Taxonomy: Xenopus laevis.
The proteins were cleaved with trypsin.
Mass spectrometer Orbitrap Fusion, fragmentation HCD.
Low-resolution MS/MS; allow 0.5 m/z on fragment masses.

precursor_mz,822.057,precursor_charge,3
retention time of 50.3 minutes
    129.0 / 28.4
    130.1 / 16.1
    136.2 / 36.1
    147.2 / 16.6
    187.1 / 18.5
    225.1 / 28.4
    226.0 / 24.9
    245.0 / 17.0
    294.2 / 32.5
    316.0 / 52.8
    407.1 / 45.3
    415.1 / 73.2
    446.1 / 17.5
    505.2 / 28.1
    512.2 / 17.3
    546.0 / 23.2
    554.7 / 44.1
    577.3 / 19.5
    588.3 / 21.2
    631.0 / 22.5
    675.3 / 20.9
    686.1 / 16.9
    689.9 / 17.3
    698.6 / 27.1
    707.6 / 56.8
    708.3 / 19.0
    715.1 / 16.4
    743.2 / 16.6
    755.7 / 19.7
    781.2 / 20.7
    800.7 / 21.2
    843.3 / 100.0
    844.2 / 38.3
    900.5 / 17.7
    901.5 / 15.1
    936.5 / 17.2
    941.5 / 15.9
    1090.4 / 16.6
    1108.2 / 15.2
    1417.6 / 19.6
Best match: SAHDESPGNNVVDISVPPTTDGQK
Chance of being right: 60%
Alternatives: another sequence or form (40%)
Precursor neutral mass: 2463.149 Da
Annotated peaks:
129.0,y1-H2O
147.2,y1
505.2,b10²⁺
512.2,a5
554.7,b11²⁺
781.2,b8
843.3,y8
844.2,y8 isotope
1090.4,b11-H2O
1417.6,b14-H2O